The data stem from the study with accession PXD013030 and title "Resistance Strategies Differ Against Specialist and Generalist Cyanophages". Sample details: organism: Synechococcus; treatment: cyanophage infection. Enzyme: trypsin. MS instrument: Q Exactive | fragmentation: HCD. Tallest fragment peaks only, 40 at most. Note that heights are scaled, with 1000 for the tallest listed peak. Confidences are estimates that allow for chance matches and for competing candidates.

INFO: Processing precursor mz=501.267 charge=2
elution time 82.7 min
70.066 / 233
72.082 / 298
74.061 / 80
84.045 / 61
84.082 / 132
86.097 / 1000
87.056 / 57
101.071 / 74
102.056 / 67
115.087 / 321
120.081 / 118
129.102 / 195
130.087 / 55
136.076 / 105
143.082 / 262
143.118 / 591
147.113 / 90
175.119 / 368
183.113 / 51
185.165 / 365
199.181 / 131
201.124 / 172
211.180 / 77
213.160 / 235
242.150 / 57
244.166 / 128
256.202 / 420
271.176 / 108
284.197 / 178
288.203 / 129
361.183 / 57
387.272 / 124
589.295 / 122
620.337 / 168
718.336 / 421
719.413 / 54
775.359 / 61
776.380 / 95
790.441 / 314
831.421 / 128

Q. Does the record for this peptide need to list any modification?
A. Yes, namely carbamidomethylation on the N-terminus.

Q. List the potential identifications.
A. (+57.02)-LIEVEGER
Assignment confidence: 0.85

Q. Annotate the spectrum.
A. 72.082 = Imm-V; 84.045 = Imm-E-H2O; 86.097 = Imm-L/I; 102.056 = Imm-E; 143.118 = a(1); 175.119 = y(1); 256.202 = a(2); 284.197 = b(2); 361.183 = y(3); 589.295 = y(5); 718.336 = y(6); 831.421 = y(7)

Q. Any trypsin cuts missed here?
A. It has none.